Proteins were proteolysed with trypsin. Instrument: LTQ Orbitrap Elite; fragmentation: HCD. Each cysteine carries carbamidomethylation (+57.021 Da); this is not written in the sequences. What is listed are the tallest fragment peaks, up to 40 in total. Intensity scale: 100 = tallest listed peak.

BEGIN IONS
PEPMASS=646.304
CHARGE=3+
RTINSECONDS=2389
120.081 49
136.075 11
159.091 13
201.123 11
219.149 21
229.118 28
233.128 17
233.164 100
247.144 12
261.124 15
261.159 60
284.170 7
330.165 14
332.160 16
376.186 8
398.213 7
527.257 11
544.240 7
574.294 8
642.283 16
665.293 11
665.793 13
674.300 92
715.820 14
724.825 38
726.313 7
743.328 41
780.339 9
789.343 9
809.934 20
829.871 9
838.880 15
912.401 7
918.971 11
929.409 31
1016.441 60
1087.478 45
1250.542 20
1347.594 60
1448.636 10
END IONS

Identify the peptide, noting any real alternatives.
{"IFVETPYASWTDENHK": "99%"}

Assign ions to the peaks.
* 120.081 = immonium F
* 136.075 = immonium Y
* 159.091 = immonium W
* 201.123 = internal-VE-CO
* 219.149 = internal-FV-CO
* 229.118 = internal-VE
* 233.128 = internal-PY-CO
* 233.164 = a2
* 247.144 = internal-FV
* 261.124 = internal-PY
* 261.159 = b2
* 284.170 = y2
* 330.165 = internal-VET
* 332.160 = internal-PYA
* 376.186 = internal-FVE
* 398.213 = y3
* 527.257 = y4
* 544.240 = y9²⁺
* 642.283 = y5
* 665.293 = y11-H2O²⁺
* 665.793 = y11-NH3²⁺
* 674.300 = y11²⁺
* 715.820 = y12-H2O²⁺
* 724.825 = y12²⁺
* 743.328 = y6
* 780.339 = y13-H2O²⁺
* 789.343 = y13²⁺
* 829.871 = y14-H2O²⁺
* 838.880 = y14²⁺
* 929.409 = y7
* 1016.441 = y8
* 1087.478 = y9
* 1250.542 = y10
* 1347.594 = y11
* 1448.636 = y12